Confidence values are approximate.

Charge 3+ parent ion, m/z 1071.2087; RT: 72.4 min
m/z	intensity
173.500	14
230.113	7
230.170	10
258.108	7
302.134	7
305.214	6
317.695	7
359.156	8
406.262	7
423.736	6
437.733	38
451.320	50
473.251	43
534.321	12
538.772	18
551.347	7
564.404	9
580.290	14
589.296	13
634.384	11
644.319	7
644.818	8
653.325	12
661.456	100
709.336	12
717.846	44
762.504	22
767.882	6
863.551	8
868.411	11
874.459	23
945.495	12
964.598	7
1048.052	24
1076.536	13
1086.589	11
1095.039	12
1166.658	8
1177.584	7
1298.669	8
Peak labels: 451.32 is y(1) +K[TMTpro] | 564.40 is y(2) +I | 661.46 is y(3) +P | 762.50 is y(4) +T | 863.55 is y(5) +T | 964.60 is y(6) +T | 1166.66 is y(8) +SD | 406.26 is b(1) +[TMTpro]-T | 534.32 is b(2) +Q | 1076.54 is b(7)-CH4SO | 1177.58 is b(8)-CH4SO | 302.13 is int(VSD) | 359.16 is int(TQE) | 305.21 is whole tag
Peptide candidates:
  [TMTpro]-TQMQEAM[Oxidation]TQEVSDVFSDTTTPIK[TMTpro] (55%)
  [TMTpro]-TQM[Oxidation]QEAMTQEVSDVFSDTTTPIK[TMTpro] (35%)
Positional isomers that this scan does not fully resolve.
Source protein: Vinculin (Vcl, P85972); Residues: 585-607; Protein's organism: Rattus norvegicus; Precursor neutral mass: 3210.604 Da

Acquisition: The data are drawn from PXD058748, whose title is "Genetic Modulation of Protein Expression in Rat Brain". Sample organism: Rattus norvegicus. Experimental condition: material: whole brain. The peptides result from digestion with trypsin. The instrument was Orbitrap Fusion, and the fragmentation method was HCD.